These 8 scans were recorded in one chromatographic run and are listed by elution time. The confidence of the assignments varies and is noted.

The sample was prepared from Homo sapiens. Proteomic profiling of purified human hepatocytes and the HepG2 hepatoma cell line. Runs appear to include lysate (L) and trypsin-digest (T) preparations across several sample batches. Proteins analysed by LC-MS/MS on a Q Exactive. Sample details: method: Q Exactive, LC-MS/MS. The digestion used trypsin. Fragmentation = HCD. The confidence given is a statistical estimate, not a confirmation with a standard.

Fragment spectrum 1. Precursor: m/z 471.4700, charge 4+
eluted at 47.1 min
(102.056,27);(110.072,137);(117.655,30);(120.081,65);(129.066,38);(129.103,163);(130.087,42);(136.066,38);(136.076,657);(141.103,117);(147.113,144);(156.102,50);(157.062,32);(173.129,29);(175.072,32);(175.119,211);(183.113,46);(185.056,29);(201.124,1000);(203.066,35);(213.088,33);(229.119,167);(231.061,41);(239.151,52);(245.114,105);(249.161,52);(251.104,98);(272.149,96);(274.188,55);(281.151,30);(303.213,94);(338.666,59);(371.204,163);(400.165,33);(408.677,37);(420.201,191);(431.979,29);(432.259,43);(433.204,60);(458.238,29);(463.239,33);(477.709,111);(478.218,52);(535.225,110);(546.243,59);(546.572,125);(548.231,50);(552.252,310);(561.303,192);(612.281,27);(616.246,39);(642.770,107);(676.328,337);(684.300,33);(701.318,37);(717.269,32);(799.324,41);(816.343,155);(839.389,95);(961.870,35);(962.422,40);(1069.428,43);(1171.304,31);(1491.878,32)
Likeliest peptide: DLVRNSQDDYDEERK selected as M+1 (about even); alternatively DLVRN[Deamidated]SQDDYDEERK (about even)
Source protein: Signal recognition particle subunit SRP72 (SRP72, O76094) | Position in protein: 134-148 | Observed mass: 1881.851 Da (M+1 peak)
Assigned peaks for the leading candidate:
201.12 a2
136.08 immonium Y
676.33 y5
561.30 y4
420.20 y6 2+
229.12 b2
129.10 y1-H2O
147.11 y1
477.71 y7 2+
535.23 y8 2+
642.77 y10 2+
272.15 y4-H2O 2+
839.39 y6
303.21 y2
338.67 y5 2+
1069.43 y8
432.26 y3
130.09 y1-NH3
231.06 int. DD
203.07 int. DD-CO
281.15 y4 2+
102.06 immonium E

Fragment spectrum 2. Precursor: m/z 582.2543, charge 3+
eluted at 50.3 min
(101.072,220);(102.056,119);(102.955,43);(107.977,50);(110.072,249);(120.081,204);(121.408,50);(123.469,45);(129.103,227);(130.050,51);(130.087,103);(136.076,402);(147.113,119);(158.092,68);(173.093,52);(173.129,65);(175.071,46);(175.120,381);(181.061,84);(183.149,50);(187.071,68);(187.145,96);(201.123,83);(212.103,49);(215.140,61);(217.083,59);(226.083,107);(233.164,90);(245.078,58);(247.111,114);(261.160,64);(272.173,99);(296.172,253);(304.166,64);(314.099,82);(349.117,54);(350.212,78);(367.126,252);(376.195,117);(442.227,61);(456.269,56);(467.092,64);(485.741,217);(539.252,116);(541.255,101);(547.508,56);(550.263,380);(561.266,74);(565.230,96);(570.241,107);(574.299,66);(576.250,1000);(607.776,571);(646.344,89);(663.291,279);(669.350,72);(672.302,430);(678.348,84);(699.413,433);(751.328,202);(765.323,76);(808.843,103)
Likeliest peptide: QN[Deamidated]GTEDESYEYRPR (highly likely); alternatively Q[Deamidated]NGTEDESYEYRPR (less likely)
Molecular formula: C72H105N21O30 | Backbone bonds with an ion: 10 of 13 | Source protein: Protein furry homolog-like (FRYL, O94915) | Position in protein: 85-98 | Observed mass: 1743.741 Da
Assigned peaks for the leading candidate:
576.25 precursor-H2O 3+
607.78 y9 2+
672.30 y10 2+
136.08 immonium Y
175.12 y1
550.26 y8 2+
663.29 y10-H2O 2+
296.17 y4 2+
101.07 a1
485.74 y7 2+
751.33 y12 2+
102.06 immonium E
226.08 b2-H2O
808.84 y13 2+
541.26 y8-H2O 2+
272.17 y2
158.09 y1-NH3
574.30 y4-NH3
442.23 y6 2+
217.08 int. ES
245.08 int. ED

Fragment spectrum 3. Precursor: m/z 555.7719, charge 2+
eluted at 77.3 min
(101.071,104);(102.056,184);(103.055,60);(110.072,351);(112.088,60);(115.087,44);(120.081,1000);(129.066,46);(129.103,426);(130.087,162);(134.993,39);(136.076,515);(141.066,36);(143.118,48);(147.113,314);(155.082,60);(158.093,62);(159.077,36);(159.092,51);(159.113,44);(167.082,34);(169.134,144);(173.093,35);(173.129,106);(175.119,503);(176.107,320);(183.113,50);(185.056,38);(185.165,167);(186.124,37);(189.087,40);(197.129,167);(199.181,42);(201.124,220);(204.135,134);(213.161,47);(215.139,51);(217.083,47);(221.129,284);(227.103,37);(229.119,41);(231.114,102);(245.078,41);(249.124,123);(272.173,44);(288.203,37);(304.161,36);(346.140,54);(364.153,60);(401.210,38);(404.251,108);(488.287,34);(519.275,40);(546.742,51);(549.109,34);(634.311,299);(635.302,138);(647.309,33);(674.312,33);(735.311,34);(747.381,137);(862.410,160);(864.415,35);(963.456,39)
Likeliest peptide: FTDIN[Deamidated]DSLGK (almost certain)
Molecular formula: C48H75N11O19 | Backbone bonds with an ion: 8 of 9 | Source protein: WW domain-containing oxidoreductase (WWOX, Q9NZC7) | Position in protein: 265-274 | Observed mass: 1109.529 Da
Assigned peaks:
120.08 immonium F
129.10 y1-H2O
147.11 y1
634.31 y6
221.13 a2
130.09 y1-NH3
862.41 y8
747.38 y7
204.14 y2
249.12 b2
404.25 y4
231.11 b2-H2O
364.15 b3
346.14 b3-H2O
519.28 y5
963.46 y9
186.12 y2-H2O

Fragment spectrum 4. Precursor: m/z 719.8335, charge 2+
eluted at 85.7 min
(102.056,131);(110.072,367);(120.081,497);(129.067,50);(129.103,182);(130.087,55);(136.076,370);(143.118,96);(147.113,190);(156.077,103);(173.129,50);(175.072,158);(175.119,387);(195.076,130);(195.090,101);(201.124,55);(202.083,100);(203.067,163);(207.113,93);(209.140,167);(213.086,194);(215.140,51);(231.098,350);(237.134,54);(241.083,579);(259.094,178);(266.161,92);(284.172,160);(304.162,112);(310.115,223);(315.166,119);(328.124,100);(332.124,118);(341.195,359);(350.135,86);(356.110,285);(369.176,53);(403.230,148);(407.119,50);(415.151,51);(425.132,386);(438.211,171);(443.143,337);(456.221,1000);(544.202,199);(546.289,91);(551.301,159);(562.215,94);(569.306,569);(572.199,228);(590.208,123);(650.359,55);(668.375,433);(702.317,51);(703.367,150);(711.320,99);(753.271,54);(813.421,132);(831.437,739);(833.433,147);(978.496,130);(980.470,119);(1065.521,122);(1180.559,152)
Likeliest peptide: EEDSFYVIN[Deamidated]GHK (almost certain)
Molecular formula: C64H91N15O23 | Backbone bonds with an ion: 9 of 11 | Source protein: Acyl-CoA dehydrogenase family member 10 (ACAD10, Q6JQN1) | Position in protein: 813-824 | Observed mass: 1437.652 Da
Assigned peaks:
456.22 y4
831.44 y7
241.08 b2-H2O
569.31 y5
120.08 immonium F
668.38 y6
136.08 immonium Y
110.07 immonium H
341.20 y3
231.10 a2
443.14 b4-H2O
356.11 b3-H2O
310.12 int. N[Deamidated]GH
147.11 y1
129.10 y1-H2O
259.09 b2
438.21 y4-H2O
203.07 int. DS
284.17 y2
175.07 int. DS-CO
1180.56 y10
102.06 a1
978.50 y8
590.21 b5-H2O
332.12 int. DSF-H2O
195.09 int. GH
711.32 precursor-NH3 2+
266.16 y2-H2O
350.14 int. DSF
130.09 y1-NH3
753.27 b6-H2O

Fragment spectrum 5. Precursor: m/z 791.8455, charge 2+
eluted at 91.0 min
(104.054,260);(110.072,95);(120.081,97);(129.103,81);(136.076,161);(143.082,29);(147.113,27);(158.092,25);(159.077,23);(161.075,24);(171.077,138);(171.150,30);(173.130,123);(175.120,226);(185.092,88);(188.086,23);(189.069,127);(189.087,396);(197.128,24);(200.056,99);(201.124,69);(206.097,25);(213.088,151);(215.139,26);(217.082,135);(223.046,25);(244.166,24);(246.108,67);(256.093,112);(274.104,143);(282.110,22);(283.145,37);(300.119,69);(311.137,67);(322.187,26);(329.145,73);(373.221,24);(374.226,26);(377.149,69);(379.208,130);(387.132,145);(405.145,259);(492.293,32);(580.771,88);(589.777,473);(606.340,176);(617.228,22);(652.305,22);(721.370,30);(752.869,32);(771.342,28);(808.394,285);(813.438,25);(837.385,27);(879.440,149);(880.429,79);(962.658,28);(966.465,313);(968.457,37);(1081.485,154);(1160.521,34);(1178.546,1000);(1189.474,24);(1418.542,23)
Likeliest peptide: MGN[Deamidated]TPDSASDNLGFR (almost certain)
Molecular formula: C64H99N19O26S | Backbone bonds with an ion: 12 of 14 | Source protein: Inactive C-alpha-formylglycine-generating enzyme 2 (SUMF2, Q8NBJ7) | Position in protein: 275-289 | Observed mass: 1581.676 Da
Assigned peaks:
1178.55 y11
589.78 y11 2+
189.09 int. N[Deamidated]T-CO
966.47 y9
808.39 y7
104.05 immonium M
405.15 b4
175.12 y1
606.34 y5
1081.49 y10
213.09 int. PD
879.44 y8
387.13 b4-H2O
274.10 int. GN[Deamidated]T
217.08 int. N[Deamidated]T
379.21 y3
189.07 b2
256.09 int. GN[Deamidated]T-H2O
120.08 immonium F
580.77 y11-H2O 2+
185.09 int. PD-CO
377.15 a4
300.12 int. PDS
246.11 int. SAS
1160.52 y11-H2O
492.29 y4
721.37 y6
322.19 y2
158.09 y1-NH3
161.08 a2
159.08 int. SA
282.11 int. PDS-H2O
617.23 b6

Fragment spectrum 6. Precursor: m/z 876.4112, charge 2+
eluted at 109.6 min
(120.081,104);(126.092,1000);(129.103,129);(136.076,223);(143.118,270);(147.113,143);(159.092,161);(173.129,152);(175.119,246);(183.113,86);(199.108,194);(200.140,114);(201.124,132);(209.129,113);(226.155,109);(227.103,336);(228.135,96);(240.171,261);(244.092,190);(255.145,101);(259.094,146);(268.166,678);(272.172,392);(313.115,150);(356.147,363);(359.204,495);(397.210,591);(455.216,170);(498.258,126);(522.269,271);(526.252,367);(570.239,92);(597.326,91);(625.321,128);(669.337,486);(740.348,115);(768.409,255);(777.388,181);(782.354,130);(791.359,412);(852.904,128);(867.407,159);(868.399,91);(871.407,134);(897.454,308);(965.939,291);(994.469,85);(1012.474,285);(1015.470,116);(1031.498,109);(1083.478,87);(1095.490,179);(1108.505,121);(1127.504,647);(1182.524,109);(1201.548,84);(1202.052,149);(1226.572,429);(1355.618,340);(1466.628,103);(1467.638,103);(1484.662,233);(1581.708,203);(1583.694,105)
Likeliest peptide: [Acetyl]-KPEEVDDEVFYSPR (more likely than not); alternatively K[Acetyl]PEEVDDEVFYSPR (less likely)
Source protein: Ornithine transcarbamylase, mitochondrial (OTC, P00480) | Position in protein: 307-320 | Observed mass: 1750.808 Da
Assigned peaks for the leading candidate:
268.17 b2
1127.50 y9
397.21 b3
359.20 y3
669.34 y5
1226.57 y10
791.36 y13 2+
272.17 y2
526.25 b4
356.15 int. PEE
1355.62 y11
227.10 int. PE
897.45 y7
1012.47 y8
522.27 y4
143.12 a1
240.17 a2
768.41 y6
175.12 y1
1484.66 y12
136.08 immonium Y
1581.71 y13
199.11 int. PE-CO
455.22 int. PEEV
867.41 precursor-H2O 2+
259.09 int. EE
782.35 y13-H2O 2+
625.32 b5
498.26 a4
740.35 b6
120.08 immonium F
1467.64 y12-NH3
255.15 y2-NH3
570.24 int. PEEVD
597.33 a5
1083.48 b9
994.47 y8-H2O

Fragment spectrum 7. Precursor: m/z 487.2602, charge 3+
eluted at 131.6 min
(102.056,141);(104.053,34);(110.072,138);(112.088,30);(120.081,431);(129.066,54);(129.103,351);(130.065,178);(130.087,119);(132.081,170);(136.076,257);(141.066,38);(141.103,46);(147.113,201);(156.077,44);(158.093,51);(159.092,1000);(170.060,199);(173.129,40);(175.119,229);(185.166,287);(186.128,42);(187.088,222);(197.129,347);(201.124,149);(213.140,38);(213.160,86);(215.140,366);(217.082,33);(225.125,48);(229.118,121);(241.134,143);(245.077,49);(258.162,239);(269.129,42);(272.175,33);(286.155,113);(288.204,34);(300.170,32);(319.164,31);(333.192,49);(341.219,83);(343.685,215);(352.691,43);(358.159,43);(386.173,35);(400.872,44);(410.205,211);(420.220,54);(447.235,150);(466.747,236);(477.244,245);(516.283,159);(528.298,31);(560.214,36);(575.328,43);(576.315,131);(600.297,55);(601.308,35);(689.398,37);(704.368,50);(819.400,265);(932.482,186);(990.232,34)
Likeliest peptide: ELWVIDEKNWK (almost certain)
Molecular formula: C69H102N16O19 | Backbone bonds with an ion: 8 of 10 | Source protein: Electron transfer flavoprotein-ubiquinone oxidoreductase, mitochondrial (ETFDH, Q16134) | Position in protein: 277-287 | Observed mass: 1458.759 Da
Assigned peaks:
159.09 immonium W
215.14 a2
129.10 y1-H2O
185.17 int. VI-CO
819.40 y6
258.16 int. WV-CO
466.75 y7 2+
343.69 y5-H2O 2+
410.21 y6 2+
147.11 y1
932.48 y7
516.28 y8 2+
447.24 y3
201.12 int. ID-CO
102.06 a1
229.12 int. ID
130.09 y1-NH3
286.16 int. WV
213.16 int. VI
704.37 y5
245.08 int. DE
333.19 y2
225.13 b2-H2O
575.33 y4
358.16 int. IDE
352.69 y5 2+
217.08 int. DE-CO
272.18 int. LW-CO
300.17 int. LW

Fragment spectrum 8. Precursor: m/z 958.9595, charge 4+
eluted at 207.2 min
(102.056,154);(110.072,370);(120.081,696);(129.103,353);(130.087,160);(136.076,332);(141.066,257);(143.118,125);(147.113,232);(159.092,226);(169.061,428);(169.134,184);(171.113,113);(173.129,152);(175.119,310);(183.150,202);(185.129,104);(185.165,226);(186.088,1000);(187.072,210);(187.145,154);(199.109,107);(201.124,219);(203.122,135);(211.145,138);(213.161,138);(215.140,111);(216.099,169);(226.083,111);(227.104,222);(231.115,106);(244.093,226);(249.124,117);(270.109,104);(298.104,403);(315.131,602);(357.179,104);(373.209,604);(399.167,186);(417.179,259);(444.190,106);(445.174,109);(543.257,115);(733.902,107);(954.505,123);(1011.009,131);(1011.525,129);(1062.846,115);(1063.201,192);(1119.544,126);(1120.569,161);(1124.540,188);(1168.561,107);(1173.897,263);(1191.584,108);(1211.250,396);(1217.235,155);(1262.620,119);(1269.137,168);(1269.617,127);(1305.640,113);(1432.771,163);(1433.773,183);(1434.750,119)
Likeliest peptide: ANEFGEVDLNHASSLGGDYMGVHPMGLFWSLKPEK (about even)
Observed mass: 3831.809 Da
Assigned peaks:
186.09 b2
120.08 immonium F
373.21 y3
315.13 b3
169.06 b2-NH3
298.10 b3-NH3
110.07 immonium H
129.10 y1-H2O
136.08 immonium Y
147.11 y1
159.09 immonium W
244.09 int. NE
227.10 int. PE
201.12 int. SL
187.07 int. GE
1124.54 y31 3+
1433.77 y12 13C
216.10 int. NE-CO
1432.77 y12
130.09 y1-NH3
102.06 immonium E
173.13 int. SL-CO
143.12 int. LG-CO
171.11 int. LG
226.08 int. NE-H2O
445.17 b4-NH3
199.11 int. PE-CO
444.19 b4-H2O